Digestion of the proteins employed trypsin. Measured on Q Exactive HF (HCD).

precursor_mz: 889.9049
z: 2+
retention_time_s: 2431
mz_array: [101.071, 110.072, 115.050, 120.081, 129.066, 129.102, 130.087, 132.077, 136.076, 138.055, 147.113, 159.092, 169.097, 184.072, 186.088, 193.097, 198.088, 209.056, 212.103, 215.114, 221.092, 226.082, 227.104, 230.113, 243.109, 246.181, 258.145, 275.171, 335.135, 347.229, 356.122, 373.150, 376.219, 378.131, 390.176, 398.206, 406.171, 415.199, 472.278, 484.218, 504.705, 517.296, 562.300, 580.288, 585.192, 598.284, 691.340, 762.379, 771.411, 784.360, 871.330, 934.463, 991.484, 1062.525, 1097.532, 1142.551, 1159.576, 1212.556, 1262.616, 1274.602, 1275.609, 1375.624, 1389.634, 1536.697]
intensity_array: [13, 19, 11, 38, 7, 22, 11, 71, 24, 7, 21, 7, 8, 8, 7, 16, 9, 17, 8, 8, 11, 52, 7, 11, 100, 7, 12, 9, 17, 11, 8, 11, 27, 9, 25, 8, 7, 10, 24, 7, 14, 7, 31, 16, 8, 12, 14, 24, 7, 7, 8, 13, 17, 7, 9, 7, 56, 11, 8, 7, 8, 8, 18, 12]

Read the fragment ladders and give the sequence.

Precursor m/z 889.9049 at 2+ works out to 1777.795 Da neutral mass.

Series: y; read from: C-terminus; start: water plus a proton (19.018):
y1 147.113: +128.095 = K
y2 275.171: +128.058 = Q
y3 376.219: +101.048 = T
y4 562.300: +186.081 = W
y5 691.340: +129.040 = E
y6 762.379: +71.039 = A
y8 991.484: +229.105 = a gap (could be Q + T, in either order)
y9 1062.525: +71.041 = A
y10 1159.576: +97.051 = P
y11 1274.602: +115.026 = D
y12 1389.634: +115.032 = a mass that would fit D
y13 1536.697: +147.063 = F
MH+ minus the last y ion: 242.11 = a gap (could be N + Q, in either order)

b ladder as read from the N-terminus, with a proton (1.007) as the base:
b2 243.109: +242.102 = a gap (could be N + Q, in either order)
b3 390.176: +147.067 = F

Putting the steps together: <242.102>F<115.032>DPA<229.105>AEWTQK. This is not a full sequence.

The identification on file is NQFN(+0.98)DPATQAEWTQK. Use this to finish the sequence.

The gap of 242.102 is NQ, calculated 242.102.
The gap of 115.032 is N(+0.98), calculated 115.027.
The gap of 229.105 is TQ, calculated 229.106.
Calculated mass 1777.791 Da; observed 1777.795 Da.

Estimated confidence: almost certain, 99%
Peak identities:
ion	m/z
b2	243.109
y10	1159.576
b2-NH3	226.082
imm(F)	120.081
y4	562.300
y3	376.219
b3	390.176
y6	762.379
y1-H2O	129.102
y1	147.113
y12	1389.634
y8	991.484
y10++	580.288
y5	691.340
imm(Q)	101.071
int(PATQAE)	598.284
y13	1536.697
y2-NH3	258.145
y1-NH3	130.087
int(TQ)	230.113
b3-NH3	373.150
y2	275.171
int(FN(+0.98)D)	378.131
int(PA)	169.097
int(TQ-H2O)	212.103
y11 iso1	1275.609
int(PATQ)	398.206
a2	215.114
y9	1062.525
imm(W)	159.092
y10-NH3	1142.551
y11	1274.602